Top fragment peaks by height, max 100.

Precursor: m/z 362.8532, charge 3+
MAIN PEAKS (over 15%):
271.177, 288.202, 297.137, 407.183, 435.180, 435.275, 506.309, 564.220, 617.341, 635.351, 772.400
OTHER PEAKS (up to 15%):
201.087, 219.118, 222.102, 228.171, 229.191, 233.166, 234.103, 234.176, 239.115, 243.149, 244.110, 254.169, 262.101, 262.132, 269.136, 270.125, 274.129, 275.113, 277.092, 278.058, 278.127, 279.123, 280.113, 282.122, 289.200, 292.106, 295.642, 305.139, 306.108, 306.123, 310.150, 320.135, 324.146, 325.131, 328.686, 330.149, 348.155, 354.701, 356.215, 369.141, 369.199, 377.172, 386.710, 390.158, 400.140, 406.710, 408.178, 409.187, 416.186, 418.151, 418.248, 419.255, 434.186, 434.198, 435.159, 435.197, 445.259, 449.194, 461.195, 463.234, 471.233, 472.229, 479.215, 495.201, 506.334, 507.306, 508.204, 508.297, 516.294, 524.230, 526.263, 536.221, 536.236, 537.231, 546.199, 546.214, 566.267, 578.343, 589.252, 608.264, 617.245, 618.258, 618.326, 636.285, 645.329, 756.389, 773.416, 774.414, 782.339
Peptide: QWHEAFLR
Chance of being right: 98%
Chemical formula: C51H71N15O12
Error: -2.7 ppm
Matched intensity: 51%
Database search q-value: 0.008
Neutral mass: 1085.538 Da
Residues whose order the peaks leave open: Q1-W2, L7-R8
Fragment ions: 288.202 y2 +LR | 435.275 y3 +F | 506.309 y4 +A | 635.351 y5 +E | 772.400 y6 +H | 386.710 y6++ | 271.177 y2-NH3 | 418.248 y3-NH3 | 617.341 y5-H2O | 618.326 y5-NH3 | 471.233 y7-NH3++ | 297.137 b2-H2O | 434.198 b3-H2O | 435.180 b3-NH3 | 564.220 b4-NH3 | 282.122 b4-H2O++ | 782.339 b6-NH3 | 201.087 int EA | 324.146 int WH | 348.155 int EAF

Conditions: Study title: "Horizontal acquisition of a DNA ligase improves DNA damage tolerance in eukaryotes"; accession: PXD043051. Sample origin: Adineta vaga. The sample: material: whole animal soluble protein extract. Proteins were cut into peptides with trypsin. MS instrument: timsTOF Pro.